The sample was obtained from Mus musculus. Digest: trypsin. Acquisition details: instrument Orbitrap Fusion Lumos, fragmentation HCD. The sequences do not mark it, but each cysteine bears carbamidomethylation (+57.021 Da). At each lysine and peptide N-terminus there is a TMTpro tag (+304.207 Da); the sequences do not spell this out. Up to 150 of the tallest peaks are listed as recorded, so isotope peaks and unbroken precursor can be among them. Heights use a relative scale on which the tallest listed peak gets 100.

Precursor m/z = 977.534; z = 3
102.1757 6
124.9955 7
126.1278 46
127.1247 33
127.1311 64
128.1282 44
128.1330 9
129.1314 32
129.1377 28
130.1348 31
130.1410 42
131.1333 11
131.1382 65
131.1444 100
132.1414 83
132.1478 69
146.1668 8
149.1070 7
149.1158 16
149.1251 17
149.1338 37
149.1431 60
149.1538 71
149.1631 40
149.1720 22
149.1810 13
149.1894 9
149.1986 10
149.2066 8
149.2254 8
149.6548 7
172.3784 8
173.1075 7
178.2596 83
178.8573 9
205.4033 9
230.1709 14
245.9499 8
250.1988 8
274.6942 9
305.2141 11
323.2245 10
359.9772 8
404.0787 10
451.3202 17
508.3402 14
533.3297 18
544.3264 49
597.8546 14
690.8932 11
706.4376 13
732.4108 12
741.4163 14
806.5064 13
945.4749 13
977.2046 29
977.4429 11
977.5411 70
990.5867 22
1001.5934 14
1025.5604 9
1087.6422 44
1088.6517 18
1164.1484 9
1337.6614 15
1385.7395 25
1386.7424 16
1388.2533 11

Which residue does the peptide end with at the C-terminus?
Lysine, symbol K.

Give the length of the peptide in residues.
Residue count: 19.

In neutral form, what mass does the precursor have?
The calculation (m/z − 1.00728) × 3 returns 2929.580 Da.

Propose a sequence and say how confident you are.
1. KAAADEWTTCTPPSGLQGK	confident

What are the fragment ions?
y1 at 451.3202, y2 at 508.3402, y5 at 806.5064, y7 at 990.5867, y8 at 1087.6422, y8²⁺ at 544.3264, b5²⁺ at 533.3297, b6²⁺ at 597.8546, b7²⁺ at 690.8932, b8²⁺ at 741.4163, b8-H2O²⁺ at 732.4108, whole tag at 305.2141, reporter at 126.1278, reporter at 127.1247, reporter at 127.1311, reporter at 128.1282, reporter at 128.1330, reporter at 129.1314, reporter at 129.1377, reporter at 130.1348, reporter at 130.1410, reporter at 131.1333, reporter at 131.1382, reporter at 131.1444, reporter at 132.1414, reporter at 132.1478, y8 iso1 at 1088.6517

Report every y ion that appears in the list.
y1, y2, y5, y7 and y8.